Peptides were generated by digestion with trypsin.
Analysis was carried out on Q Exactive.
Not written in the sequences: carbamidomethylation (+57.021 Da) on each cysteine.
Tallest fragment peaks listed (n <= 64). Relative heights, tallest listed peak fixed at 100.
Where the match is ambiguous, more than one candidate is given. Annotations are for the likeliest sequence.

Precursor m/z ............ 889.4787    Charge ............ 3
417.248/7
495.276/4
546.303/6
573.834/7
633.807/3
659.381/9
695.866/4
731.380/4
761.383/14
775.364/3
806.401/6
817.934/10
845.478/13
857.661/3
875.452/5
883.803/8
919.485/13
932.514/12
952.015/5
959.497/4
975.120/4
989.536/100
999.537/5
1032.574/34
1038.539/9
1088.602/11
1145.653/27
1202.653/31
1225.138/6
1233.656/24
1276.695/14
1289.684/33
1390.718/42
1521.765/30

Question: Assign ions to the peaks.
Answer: y5 546.303, y6 +I 659.381, y8 +SV 845.478, y9 +S 932.514, y10 +G 989.536, y10^2 495.276, y11 +V 1088.602, y12 +N 1202.653, y13 +S 1289.684, y14 +T 1390.718, y14^2 695.866, y15 +M 1521.765, y15^2 761.383, y16^2 +I 817.934, y23^2 1233.656, b7 806.401, b8 +L 919.485, b9 +L 1032.574, b10 +I 1145.653, b11 +M 1276.695, y23-NH3^2 1225.138, precursor-NH3^3 883.803

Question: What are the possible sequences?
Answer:
1. TVDFKNTLLIMTSNVGSSVIEKGGR: confident

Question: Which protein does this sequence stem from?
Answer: Chaperone protein ClpC1, chloroplastic (CLPC1, Q9FI56), residues 746 to 770 (not unique: other genes encoding it, 4).

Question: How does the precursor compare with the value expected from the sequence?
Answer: That is an error of +1.3 ppm, since the calculated m/z is 889.4776.